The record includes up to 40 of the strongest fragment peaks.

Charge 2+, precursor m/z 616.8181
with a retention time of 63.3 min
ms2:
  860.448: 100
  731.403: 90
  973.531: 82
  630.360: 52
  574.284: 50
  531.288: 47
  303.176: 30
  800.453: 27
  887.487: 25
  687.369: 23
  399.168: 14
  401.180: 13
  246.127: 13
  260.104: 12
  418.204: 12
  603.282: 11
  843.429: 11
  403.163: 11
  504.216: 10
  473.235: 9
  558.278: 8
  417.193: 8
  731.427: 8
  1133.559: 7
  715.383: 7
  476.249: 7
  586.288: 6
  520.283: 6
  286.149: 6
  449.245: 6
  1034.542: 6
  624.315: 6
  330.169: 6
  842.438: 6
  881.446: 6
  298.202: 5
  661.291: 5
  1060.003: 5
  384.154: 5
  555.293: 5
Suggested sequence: VC[Carbamidomethyl]LETVIDQR
Conf.: 99%
Modified residues: carbamidomethylation on C2 | Chemical formula: C51H89N15O18S | Monoisotopic mass: 1231.6231 Da | Matched intensity: 66% | Bond coverage: 8 of 9 | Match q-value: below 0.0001 | Protein's organism: Schizosaccharomyces pombe | Measured neutral mass: 1231.622 Da
Fragment assignments:
- b2, 260.104
- y2-17, 286.149
- y2, 303.176
- y3-17, 401.180
- internal C[Carbamidomethyl]LE, 403.163
- y3, 418.204
- internal C[Carbamidomethyl]LET, 504.216
- y4, 531.288
- y9-18^2, 558.278
- b5, 603.282
- y5, 630.360
- y6, 731.403
- y7-18, 842.438
- y7-17, 843.429
- y7, 860.448
- y8, 973.531
- y9, 1133.559
Likely also present: EAFSLITNDPK/2 at m/z 617.82, with y4 473.235, y5 574.284, y6 687.369, y7 800.453, y8 887.487

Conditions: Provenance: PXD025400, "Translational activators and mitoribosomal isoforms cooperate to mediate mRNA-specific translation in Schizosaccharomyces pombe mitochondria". Organism: Schizosaccharomyces pombe 927. Experimental condition: material: mitochondria; extract: anti-cMyc immunoprecipitate. Protease for the digest: trypsin. Acquisition instrument: timsTOF Pro.